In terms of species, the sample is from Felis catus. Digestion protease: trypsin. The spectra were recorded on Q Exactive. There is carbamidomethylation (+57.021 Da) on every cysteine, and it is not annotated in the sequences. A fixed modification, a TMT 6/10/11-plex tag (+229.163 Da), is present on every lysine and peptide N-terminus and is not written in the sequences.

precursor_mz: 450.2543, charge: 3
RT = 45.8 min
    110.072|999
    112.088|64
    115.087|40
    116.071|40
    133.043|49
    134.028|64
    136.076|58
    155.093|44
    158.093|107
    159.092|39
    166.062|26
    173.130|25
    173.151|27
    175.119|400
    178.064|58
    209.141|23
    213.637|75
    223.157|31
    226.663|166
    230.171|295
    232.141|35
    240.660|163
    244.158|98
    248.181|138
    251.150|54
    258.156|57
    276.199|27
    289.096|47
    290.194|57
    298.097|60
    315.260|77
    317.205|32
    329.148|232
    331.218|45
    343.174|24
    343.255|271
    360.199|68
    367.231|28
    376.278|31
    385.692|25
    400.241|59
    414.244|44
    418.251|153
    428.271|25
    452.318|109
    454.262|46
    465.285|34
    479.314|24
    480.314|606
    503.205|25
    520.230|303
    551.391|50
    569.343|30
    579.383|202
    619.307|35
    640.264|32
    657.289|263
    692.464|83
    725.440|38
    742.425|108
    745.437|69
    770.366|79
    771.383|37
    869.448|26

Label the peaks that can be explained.
110.072 Imm-H; 112.088 Imm-R-NH3; 133.043 Imm-C(cam); 158.093 y1-NH3+; 175.119 y1+; 223.157 int. LH-CO; 230.171 whole tag; 232.141 y2+; 240.660 b2++; 251.150 int. LH; 289.096 int. CQ; 290.194 b3++; 298.097 int. HC; 315.260 a1+; 329.148 y5++; 343.174 y3-NH3+; 343.255 b1+; 360.199 y3+; 385.692 y6++; 452.318 a2+; 480.314 b2+; 503.205 y4-NH3+; 520.230 y4+; 551.391 a3+; 579.383 b3+; 640.264 y5-NH3+; 657.289 y5+; 692.464 b4+; 770.366 y6+; 869.448 y7+

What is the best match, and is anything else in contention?
LHVLHCQGR, probability 0.99

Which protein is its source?
Complement component C7 (C7, A0ABI7YWA4), residues 795 to 803.

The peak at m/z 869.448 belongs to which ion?
The signal at m/z 869.448 corresponds to y7+, namely the last 7 residues (VLHCQGR), charge 1+.

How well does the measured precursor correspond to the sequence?
Calculated m/z: 450.2538; error: +1.0 ppm.

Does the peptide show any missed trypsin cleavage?
None were missed.